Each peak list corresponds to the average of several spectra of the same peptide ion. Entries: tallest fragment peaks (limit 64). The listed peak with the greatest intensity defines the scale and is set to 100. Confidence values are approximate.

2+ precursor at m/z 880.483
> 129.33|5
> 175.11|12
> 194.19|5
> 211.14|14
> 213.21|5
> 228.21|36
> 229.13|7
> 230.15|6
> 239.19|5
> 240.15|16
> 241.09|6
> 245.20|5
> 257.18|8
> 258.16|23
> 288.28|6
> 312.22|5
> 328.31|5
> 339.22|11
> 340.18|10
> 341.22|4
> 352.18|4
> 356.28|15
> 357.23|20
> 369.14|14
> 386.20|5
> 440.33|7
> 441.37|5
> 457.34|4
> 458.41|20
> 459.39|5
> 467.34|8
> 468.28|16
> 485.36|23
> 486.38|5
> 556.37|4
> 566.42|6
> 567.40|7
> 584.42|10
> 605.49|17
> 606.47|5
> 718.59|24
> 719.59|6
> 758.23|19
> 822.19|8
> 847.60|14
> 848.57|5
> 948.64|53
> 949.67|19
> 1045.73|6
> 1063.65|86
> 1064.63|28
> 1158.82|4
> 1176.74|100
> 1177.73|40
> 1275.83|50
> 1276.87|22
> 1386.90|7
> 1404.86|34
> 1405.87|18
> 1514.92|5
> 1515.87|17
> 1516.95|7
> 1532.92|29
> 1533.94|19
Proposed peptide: VQQEVIDTELFGLLR [99%]
Calculated mass: 1758.9516 Da
Matched intensity: 85%
Cleavages seen: 12 of 14
Residues whose order the peaks leave open: V1-Q2, G12-L13
Annotation: {"y1": 175.11, "y2": 288.28, "y4": 458.41, "y5": 605.49, "y6": 718.59, "y7": 847.60, "y8": 948.64, "y9": 1063.65, "y10": 1176.74, "y11": 1275.83, "y12": 1404.86, "y13": 1532.92, "b2": 228.21, "b3": 356.28, "b4": 485.36, "b5": 584.42, "y4-H2O": 440.33, "y9-H2O": 1045.73, "y10-H2O": 1158.82, "y12-H2O": 1386.90, "y13-H2O": 1514.92, "y13-NH3": 1515.87, "y13-H2O++": 758.23, "y14-H2O++": 822.19, "b2-NH3": 211.14, "b3-NH3": 339.22, "b4-H2O": 467.34, "b4-NH3": 468.28, "b5-H2O": 566.42, "b5-NH3": 567.40, "a3": 328.31, "a4": 457.34, "a5": 556.37, "y4 M+1": 459.39, "b4 M+1": 486.38, "y5 M+1": 606.47, "y6 M+1": 719.59, "y7 M+1": 848.57, "y8 M+1": 949.67, "y9 M+1": 1064.63, "y10 M+1": 1177.73, "y11 M+1": 1276.87, "y12 M+1": 1405.87, "y13-NH3 M+1": 1516.95, "y13 M+1": 1533.94}

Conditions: Sample: Zea mays. Acquired with HCD fragmentation. Low-resolution MS/MS; allow 0.5 m/z on fragment masses.